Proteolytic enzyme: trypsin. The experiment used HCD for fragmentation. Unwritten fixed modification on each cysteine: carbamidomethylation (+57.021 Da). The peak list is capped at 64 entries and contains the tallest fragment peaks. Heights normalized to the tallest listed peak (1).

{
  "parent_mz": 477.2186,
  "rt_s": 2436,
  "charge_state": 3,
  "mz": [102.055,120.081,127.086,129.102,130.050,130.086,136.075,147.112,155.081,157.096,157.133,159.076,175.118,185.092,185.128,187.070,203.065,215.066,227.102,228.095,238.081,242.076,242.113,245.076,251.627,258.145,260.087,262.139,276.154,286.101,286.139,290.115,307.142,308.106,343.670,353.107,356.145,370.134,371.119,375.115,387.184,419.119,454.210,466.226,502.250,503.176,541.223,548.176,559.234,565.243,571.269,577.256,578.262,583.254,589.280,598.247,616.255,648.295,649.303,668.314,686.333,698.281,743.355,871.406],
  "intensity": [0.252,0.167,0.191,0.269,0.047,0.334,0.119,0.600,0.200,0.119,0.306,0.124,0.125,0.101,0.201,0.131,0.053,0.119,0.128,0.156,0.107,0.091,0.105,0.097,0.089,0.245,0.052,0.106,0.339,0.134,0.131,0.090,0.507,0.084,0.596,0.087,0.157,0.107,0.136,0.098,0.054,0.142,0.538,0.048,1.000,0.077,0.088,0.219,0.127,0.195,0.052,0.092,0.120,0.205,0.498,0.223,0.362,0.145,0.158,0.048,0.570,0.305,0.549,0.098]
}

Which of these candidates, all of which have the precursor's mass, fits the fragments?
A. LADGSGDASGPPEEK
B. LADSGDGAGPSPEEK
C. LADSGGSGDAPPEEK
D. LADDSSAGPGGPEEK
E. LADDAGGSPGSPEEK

Select B (LADSGDGAGPSPEEK). Counting the matched b and y ions gives 7 for A, 13 for B, 6 for C, 5 for D and 7 for E.

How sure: 0.99
Fragment matches: 102.055 imm(E) | 127.086 internal GP-CO | 129.102 y1-H2O+ | 130.086 y1-NH3+ | 147.112 y1+ | 155.081 internal GP | 157.096 internal PS-CO | 157.133 a2+ | 159.076 internal AD-CO | 185.092 internal PS | 185.128 b2+ | 187.070 internal AD | 203.065 internal DS | 227.102 internal PE | 242.076 internal DSG-H2O | 242.113 internal GPS | 251.627 y4++ | 258.145 y2-H2O+ | 260.087 internal DSG | 276.154 y2+ | 286.139 y5-H2O++ | 343.670 y6++ | 356.145 internal PEE | 375.115 internal DSGD | 387.184 b4+ | 502.250 y4+ | 541.223 b6-H2O+ | 559.234 b6+ | 571.269 y5-H2O+ | 589.280 y5+ | 598.247 b7-H2O+ | 616.255 b7+ | 668.314 y6-H2O+ | 686.333 y6+ | 743.355 y7+ | 871.406 y9+